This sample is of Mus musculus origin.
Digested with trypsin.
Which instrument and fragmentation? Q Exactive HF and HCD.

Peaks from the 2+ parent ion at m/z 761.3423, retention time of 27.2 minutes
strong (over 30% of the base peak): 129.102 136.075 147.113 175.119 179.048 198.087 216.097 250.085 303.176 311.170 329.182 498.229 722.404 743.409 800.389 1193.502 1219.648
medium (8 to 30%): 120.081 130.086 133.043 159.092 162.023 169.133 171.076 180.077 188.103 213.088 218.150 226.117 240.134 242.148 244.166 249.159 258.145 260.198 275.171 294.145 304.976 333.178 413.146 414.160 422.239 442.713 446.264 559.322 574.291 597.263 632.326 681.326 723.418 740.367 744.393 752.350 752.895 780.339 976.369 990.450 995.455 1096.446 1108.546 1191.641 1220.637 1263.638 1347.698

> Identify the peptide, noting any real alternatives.
QSIPSNDC(cam)SSLDAK
ID confidence: 0.99

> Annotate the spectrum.
m/z 129.102: y1-H2O
m/z 130.086: y1-NH3
m/z 133.043: imm C(cam)
m/z 147.113: y1
m/z 188.103: a2
m/z 198.087: b2-H2O
m/z 216.097: b2
m/z 218.150: y2
m/z 311.170: b3-H2O
m/z 329.182: b3
m/z 333.178: y3
m/z 414.160: internal PSND
m/z 446.264: y4
m/z 597.263: y11++
m/z 752.350: p-H2O++
m/z 1096.446: y10
m/z 1193.502: y11

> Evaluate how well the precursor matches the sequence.
Error in ppm: -5.0 (calculated m/z 761.3461).

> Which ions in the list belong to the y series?
y1, y2, y3, y4, y10 and y11.